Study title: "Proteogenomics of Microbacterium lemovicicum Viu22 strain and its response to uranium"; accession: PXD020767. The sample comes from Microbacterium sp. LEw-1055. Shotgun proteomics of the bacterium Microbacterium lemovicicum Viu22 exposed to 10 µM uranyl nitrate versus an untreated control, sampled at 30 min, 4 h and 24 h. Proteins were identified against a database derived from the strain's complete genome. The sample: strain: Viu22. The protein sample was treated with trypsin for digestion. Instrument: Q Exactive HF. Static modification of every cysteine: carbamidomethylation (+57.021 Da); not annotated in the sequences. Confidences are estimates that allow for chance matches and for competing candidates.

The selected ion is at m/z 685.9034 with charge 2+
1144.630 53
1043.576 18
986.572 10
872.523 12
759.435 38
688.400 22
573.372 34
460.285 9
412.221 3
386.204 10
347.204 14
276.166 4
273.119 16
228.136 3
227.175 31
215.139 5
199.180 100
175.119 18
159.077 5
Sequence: IITGNLADLIATR (very strong, 99%)
Chemical formula: C60H107N17O19 | Precursor error: -0.5 ppm | Share of listed intensity explained: 99% | Bond coverage: 11 of 12 | Neutral mass: 1369.792 Da
Ion assignments:
TG internal	159.077
y1	175.119
a2	199.180
IT internal	215.139
b2	227.175
NL internal	228.136
TGN internal	273.119
y2	276.166
y3	347.204
ITGN internal	386.204
y4	460.285
y5	573.372
y6	688.400
y7	759.435
y8	872.523
y9	986.572
y10	1043.576
y11	1144.630